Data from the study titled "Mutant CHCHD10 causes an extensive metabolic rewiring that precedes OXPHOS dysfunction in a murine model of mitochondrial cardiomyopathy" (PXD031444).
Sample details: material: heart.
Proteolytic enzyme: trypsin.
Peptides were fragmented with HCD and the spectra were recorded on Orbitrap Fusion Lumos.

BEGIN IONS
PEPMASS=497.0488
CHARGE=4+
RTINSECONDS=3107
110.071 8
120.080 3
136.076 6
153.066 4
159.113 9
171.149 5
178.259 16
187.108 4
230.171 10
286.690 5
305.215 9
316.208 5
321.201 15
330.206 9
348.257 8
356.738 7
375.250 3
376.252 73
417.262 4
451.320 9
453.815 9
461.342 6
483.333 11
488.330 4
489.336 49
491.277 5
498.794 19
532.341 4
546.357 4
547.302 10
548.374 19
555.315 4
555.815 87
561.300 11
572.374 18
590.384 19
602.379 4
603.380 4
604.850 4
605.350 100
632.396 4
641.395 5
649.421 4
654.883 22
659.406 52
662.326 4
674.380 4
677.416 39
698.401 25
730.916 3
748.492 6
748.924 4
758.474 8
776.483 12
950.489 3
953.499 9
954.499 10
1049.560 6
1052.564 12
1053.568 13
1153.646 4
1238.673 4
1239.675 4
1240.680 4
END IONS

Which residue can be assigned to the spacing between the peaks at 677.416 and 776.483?
Gap of 99.067 observed, consistent with residue mass 99.068 for valine (V).

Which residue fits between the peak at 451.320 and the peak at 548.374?
The spacing comes out at 97.054. That corresponds to proline (P), residue mass 97.053.

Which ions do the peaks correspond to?
y1 +K[+304.2071] (451.320); y2 +P (548.374); y4 2+ +RE (417.262); y5 2+ +Y (498.794); y6 2+ +N (555.815); y7 2+ +V (605.350); y9 2+ +SV (698.401); y10 2+ +T (748.924); b1 +[+304.2071]-A (376.252); b2 +L (489.336); b3 +T (590.384); b4 +S (677.416); b5 +V (776.483); b9 2+ (654.883); y3-H2O 2+ (330.206); y6-NH3 2+ (547.302); b3-H2O (572.374); b4-H2O (659.406); b5-H2O (758.474); a1 (348.257); a2 (461.342); a4 (649.421); a5 (748.492); internal SV-CO (159.113); internal SV (187.108); Y immonium (136.076); cleaved tag (305.215)

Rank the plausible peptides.
1. [+304.2071]-ALTSVVNYREPK[+304.2071]	99%

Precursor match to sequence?
Theoretical m/z = 497.0473, thus error = +2.9 ppm.